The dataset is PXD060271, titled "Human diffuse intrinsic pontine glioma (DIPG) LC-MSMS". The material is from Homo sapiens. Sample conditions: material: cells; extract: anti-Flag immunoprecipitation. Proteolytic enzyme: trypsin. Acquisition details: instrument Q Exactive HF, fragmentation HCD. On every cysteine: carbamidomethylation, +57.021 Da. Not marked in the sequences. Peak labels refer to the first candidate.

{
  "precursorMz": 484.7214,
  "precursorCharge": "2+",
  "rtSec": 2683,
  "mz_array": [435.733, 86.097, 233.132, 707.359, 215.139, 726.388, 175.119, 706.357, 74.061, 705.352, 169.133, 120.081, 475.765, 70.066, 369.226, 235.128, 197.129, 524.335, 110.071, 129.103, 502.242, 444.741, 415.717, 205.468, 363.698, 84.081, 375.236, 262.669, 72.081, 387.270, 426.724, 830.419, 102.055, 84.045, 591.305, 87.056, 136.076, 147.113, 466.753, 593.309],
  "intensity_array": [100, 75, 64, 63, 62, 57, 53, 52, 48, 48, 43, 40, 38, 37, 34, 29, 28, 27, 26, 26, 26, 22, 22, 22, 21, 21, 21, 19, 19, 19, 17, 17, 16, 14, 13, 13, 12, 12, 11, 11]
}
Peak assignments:
y1 +R 175.119
y3 +SL 375.236
y5 +SE 591.305
a1 74.061
immonium E-H2O 84.045
immonium L/I 86.097
immonium E 102.055
Best hit: TM(+15.99)ESESLR
Confidence: likely
Observed mass: 967.428 Da